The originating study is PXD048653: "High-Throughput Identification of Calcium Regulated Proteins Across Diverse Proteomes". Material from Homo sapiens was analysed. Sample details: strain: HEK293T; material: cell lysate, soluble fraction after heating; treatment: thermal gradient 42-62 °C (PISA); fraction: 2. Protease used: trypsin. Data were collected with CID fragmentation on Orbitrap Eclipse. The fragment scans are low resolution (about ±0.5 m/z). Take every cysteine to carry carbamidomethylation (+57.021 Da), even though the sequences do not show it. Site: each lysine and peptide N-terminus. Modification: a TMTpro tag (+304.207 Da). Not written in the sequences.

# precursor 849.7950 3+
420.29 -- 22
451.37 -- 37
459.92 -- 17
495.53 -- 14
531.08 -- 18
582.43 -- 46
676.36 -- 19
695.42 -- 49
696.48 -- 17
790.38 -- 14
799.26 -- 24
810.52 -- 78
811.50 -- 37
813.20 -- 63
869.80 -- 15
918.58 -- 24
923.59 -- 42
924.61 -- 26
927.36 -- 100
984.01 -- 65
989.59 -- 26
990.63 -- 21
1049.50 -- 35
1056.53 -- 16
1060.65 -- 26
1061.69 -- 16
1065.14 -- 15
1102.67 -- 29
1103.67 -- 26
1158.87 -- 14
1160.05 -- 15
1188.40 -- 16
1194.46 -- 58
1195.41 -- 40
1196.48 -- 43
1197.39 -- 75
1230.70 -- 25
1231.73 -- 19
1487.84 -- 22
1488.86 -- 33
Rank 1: DQQLEALQQEHLDLMK
Confidence: firm
Molecular formula: C98[13C]14H185N25[15N]4O35S | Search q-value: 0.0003 | Protein: Golgin subfamily A member 3 (GOLGA3, Q08378) | Residues: 709-724 | Neutral mass: 2546.363 Da | Residues whose order the peaks leave open: L4-E5, Q9-E10
Peaks accounted for: 420.29 = b1, 451.37 = y1, 459.92 = b5^2+, 495.53 = b6^2+, 531.08 = y6^2+, 582.43 = y2, 676.36 = b3, 695.42 = y3, 696.48 = y3 iso1, 810.52 = y4, 811.50 = y4 iso1, 813.20 = b11^2+, 869.80 = b12^2+, 918.58 = b5, 923.59 = y5, 924.61 = y5 iso1, 927.36 = b13^2+, 984.01 = b14^2+, 989.59 = b6, 990.63 = b6 iso1, 1049.50 = b15^2+, 1060.65 = y6, 1061.69 = y6 iso1, 1102.67 = b7, 1230.70 = b8, 1231.73 = b8 iso1, 1487.84 = b10